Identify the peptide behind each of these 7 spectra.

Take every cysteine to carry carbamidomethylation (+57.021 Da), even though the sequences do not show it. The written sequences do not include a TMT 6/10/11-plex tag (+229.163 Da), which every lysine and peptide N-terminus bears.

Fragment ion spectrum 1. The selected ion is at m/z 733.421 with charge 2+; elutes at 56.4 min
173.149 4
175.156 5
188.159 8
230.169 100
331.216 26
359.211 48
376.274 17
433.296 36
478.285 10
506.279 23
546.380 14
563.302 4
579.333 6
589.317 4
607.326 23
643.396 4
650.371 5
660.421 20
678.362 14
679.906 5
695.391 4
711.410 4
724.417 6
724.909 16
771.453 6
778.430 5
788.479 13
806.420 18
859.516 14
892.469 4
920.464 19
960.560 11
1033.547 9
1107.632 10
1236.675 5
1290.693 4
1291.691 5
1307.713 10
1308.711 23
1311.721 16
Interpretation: EFTAQNLGK (99%)
Formula: C60[13C]8H110N14[15N]2O19
Matched intensity: 83%
Cleavages seen: 8 of 8
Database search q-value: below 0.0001
Observed mass: 1464.827 Da
Fragment matches:
whole tag: 230.169
a1: 331.216
b1: 359.211
y1: 376.274
y2: 433.296
a2: 478.285
b2: 506.279
y3: 546.380
a3: 579.333
b3-H2O: 589.317
b3: 607.326
y4-NH3: 643.396
a4: 650.371
y4: 660.421
b4: 678.362
precursor-H2O^2: 724.417
precursor-NH3^2: 724.909
y5-NH3: 771.453
a5: 778.430
y5: 788.479
b5: 806.420
y6: 859.516
a6: 892.469
b6: 920.464
y7: 960.560
b7: 1033.547
y8: 1107.632

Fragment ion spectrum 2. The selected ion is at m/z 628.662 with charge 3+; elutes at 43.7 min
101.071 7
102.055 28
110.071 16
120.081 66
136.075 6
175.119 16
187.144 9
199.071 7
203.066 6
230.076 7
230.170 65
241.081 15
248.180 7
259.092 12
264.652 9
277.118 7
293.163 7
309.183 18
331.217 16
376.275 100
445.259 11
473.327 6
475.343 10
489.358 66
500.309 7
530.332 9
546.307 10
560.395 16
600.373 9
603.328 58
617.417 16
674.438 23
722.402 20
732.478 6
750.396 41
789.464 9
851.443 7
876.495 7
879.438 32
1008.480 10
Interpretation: TNTGFEESDGGALK (99%)
Formula: C75[13C]8H132N18[15N]2O29
Matched intensity: 81%
Cleavages seen: 13 of 13
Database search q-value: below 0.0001
Observed mass: 1882.964 Da
Fragment matches:
Imm-E: 102.055
Imm-F: 120.081
internal SD: 203.066
internal DGG: 230.076
whole tag: 230.170
internal EE-H2O: 241.081
internal EE: 259.092
internal FE: 277.118
b1: 331.217
y1: 376.275
b2: 445.259
y2: 489.358
b3: 546.307
y3: 560.395
b4: 603.328
y4: 617.417
y5: 674.438
a5: 722.402
b5: 750.396
y6: 789.464
a6: 851.443
y7: 876.495
b6: 879.438
b7: 1008.480

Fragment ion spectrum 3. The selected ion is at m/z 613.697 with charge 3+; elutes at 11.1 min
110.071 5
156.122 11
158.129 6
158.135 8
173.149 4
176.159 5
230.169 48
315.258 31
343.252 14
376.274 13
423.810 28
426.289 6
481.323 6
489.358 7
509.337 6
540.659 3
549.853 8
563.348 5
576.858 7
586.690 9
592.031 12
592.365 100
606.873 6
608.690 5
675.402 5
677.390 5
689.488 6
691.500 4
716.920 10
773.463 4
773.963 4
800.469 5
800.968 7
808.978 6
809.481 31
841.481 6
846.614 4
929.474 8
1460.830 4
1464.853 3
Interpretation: IM(+15.99)HNHDKLK (99%)
Formula: C73[13C]12H142N19[15N]3O20S
Matched intensity: 64%
Cleavages seen: 8 of 8
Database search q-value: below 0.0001
Observed mass: 1838.069 Da
Fragment matches:
Imm-H: 110.071
whole tag: 230.169
a1: 315.258
b1: 343.252
y1: 376.274
y3^2: 423.810
b2-CH4SO: 426.289
y4^2: 481.323
y2: 489.358
y5^2: 549.853
b3-CH4SO: 563.348
precursor-CH4SO^3: 592.365
y6^2: 606.873
y7^2: 675.402
b4-CH4SO: 677.390
y3: 846.614
b6-CH4SO: 929.474

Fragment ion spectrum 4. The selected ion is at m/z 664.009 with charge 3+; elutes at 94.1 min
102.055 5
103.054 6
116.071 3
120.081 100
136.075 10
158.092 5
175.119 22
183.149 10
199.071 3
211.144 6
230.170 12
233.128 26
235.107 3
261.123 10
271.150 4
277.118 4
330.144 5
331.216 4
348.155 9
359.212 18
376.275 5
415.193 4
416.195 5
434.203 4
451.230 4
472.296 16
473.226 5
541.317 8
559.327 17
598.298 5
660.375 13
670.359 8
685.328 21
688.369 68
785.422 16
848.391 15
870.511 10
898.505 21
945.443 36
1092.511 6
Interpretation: ELSEPLFPYSFFER (99%)
Formula: C93[13C]4H137N18[15N]O26
Matched intensity: 95%
Cleavages seen: 12 of 13
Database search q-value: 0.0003
Observed mass: 1989.005 Da
Fragment matches:
Imm-E: 102.055
Imm-F: 120.081
Imm-Y: 136.075
y1-NH3: 158.092
y1: 175.119
internal PL-CO: 183.149
internal PL: 211.144
whole tag: 230.170
internal PY-CO: 233.128
internal SF: 235.107
internal PY: 261.123
internal FE: 277.118
internal PYS-H2O: 330.144
a1: 331.216
internal PYS: 348.155
b1: 359.212
y3-NH3: 434.203
y3: 451.230
b2: 472.296
y7^2: 473.226
b3-H2O: 541.317
b3: 559.327
y4: 598.298
a4: 660.375
b4-H2O: 670.359
y5: 685.328
b4: 688.369
b5: 785.422
y6: 848.391
a6: 870.511
b6: 898.505
y7: 945.443
y8: 1092.511

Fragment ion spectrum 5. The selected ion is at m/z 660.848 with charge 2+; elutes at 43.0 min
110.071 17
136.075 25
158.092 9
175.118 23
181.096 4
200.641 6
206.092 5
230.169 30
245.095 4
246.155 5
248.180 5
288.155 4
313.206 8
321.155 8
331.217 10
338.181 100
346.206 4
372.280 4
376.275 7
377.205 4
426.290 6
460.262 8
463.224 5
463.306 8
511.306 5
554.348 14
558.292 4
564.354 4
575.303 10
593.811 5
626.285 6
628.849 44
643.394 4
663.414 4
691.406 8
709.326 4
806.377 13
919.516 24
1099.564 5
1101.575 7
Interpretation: M(+15.99)LQHIDYR (90%)
Formula: C55[13C]4H94N15[15N]O16S
Matched intensity: 67%
Cleavages seen: 3 of 7
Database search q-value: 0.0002
Observed mass: 1319.681 Da
Fragment matches:
Imm-H: 110.071
Imm-Y: 136.075
y1-NH3: 158.092
y1: 175.118
whole tag: 230.169
y2-NH3: 321.155
y2: 338.181
b1: 377.205
b2-CH4SO: 426.290
b3-CH4SO: 554.348
precursor-CH4SO^2: 628.849
b4-CH4SO: 691.406
b6-CH4SO: 919.516

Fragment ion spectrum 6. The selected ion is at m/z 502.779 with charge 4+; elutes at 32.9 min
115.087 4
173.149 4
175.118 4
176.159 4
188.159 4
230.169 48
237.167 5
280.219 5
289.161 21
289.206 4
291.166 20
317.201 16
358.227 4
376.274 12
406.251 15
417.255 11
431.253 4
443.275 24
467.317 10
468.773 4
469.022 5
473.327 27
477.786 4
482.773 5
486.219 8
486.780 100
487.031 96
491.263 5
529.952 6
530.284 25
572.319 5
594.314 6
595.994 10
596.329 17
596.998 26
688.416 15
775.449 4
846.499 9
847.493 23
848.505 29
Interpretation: KCNM(+15.99)DQAGRPK (90%)
Formula: C75[13C]12H149N22[15N]3O24S2
Matched intensity: 49%
Cleavages seen: 4 of 10
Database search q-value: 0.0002
Observed mass: 2007.087 Da
Fragment matches:
whole tag: 230.169
y2^2: 237.167
y1: 376.274
b3^2: 431.253
y6^2: 443.275
y2: 473.327
precursor-CH4SO^4: 486.780
precursor-CH4SO^4 isotope: 487.031

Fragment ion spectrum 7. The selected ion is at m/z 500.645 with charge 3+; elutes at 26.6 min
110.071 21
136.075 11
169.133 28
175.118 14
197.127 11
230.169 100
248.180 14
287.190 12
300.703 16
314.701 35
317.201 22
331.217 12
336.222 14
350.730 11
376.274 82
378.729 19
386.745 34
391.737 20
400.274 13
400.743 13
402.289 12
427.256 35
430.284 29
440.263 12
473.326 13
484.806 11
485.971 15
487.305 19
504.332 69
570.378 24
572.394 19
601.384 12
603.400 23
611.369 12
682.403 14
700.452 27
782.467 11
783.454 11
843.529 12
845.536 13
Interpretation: RLEATPVQK (99%)
Formula: C61[13C]8H120N16[15N]2O18
Matched intensity: 56%
Cleavages seen: 5 of 8
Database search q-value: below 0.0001
Observed mass: 1498.913 Da
Fragment matches:
internal PV-CO: 169.133
internal PV: 197.127
whole tag: 230.169
b3^2: 314.701
y4^2: 350.730
y1: 376.274
b5-H2O^2: 391.737
b5^2: 400.743
b6-H2O^2: 440.263
y2-NH3: 487.305
y2: 504.332
y3: 603.400
b3-NH3: 611.369
b4-NH3: 682.403
y4: 700.452
b5-H2O: 782.467
b5-NH3: 783.454

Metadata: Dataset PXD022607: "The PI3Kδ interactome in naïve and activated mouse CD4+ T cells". Species of origin: Mus musculus. Sample conditions: material: CD4+ T cell blasts; extract: streptavidin affinity purification; mixed: p110δ-AviTag vs control pull-down, unstimulated vs TCR-stimulated. Proteins were digested with trypsin. These are HCD spectra acquired on Q Exactive Plus.